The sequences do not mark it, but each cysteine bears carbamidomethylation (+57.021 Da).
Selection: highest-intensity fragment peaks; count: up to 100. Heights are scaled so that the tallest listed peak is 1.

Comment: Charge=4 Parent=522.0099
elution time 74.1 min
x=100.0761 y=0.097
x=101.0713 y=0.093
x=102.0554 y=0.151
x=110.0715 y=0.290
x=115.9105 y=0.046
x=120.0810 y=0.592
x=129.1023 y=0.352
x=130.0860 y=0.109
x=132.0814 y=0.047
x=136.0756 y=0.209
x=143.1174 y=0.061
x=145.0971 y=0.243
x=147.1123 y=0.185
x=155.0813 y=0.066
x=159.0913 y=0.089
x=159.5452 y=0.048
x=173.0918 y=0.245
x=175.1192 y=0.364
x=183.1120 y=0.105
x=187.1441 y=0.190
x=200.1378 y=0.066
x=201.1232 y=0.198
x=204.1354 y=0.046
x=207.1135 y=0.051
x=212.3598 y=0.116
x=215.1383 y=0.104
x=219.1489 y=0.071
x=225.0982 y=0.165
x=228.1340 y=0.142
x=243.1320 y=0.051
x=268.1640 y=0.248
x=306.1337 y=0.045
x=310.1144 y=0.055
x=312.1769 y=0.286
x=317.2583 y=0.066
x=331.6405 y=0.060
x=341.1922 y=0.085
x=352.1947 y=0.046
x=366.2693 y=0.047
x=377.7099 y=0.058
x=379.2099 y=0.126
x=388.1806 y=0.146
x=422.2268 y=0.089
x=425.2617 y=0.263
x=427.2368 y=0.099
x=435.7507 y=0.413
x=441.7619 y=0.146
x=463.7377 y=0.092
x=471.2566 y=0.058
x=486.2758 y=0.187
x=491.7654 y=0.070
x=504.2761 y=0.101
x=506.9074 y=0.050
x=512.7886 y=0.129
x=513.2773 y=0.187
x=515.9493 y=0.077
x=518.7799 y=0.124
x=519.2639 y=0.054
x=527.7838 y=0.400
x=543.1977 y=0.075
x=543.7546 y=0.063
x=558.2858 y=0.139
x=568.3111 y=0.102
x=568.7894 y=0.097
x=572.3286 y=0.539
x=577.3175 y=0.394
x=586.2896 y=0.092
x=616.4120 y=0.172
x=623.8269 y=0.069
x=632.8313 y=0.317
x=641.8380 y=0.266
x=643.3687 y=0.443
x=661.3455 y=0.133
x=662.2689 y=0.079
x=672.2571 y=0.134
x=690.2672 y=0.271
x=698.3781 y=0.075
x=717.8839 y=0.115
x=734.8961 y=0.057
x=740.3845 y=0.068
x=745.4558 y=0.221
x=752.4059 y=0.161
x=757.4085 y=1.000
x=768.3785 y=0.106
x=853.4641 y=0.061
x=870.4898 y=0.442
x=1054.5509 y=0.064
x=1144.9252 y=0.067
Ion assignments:
147.1123 → y1
616.4120 → y5
745.4558 → y6
441.7619 → y7 2+
1054.5509 → y9
527.7838 → y9 2+
352.1947 → y9 3+
577.3175 → y10 2+
641.8380 → y11 2+
698.3781 → y12 2+
543.1977 → b5
690.2672 → b6
129.1023 → y1-H2O
130.0860 → y1-NH3
200.1378 → y3-NH3 2+
518.7799 → y9-H2O 2+
519.2639 → y9-NH3 2+
568.3111 → y10-H2O 2+
632.8313 → y11-H2O 2+
672.2571 → b6-H2O
662.2689 → a6
310.1144 → int. GDH
102.0554 → imm E
110.0715 → imm H
120.0810 → imm F
Rank 1: GCSHTFIEVGDHESLLRK (confidence 0.99)
Formula: C89H141N27O29S; Mass error: -0.2 ppm; Share of listed intensity explained: 33%; Species: Mus musculus; Observed mass: 2084.010 Da; Residues the ladder does not order: G1-T5, G10-D11, S14-R17
Probable co-eluting peptide: ATLNAFLHR/2 at m/z 521.79, with b2 173.0918, y1 175.1192, y2 312.1769, y3 425.2617, b5 471.2566, y4 572.3286, y5 643.3687, y6 757.4085, y7 870.4898

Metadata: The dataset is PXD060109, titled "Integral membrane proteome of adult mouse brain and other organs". The sample was obtained from Mus musculus. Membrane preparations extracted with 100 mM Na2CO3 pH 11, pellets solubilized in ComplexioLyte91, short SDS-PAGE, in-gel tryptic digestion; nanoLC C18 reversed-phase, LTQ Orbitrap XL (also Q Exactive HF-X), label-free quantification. The digesting enzyme was trypsin.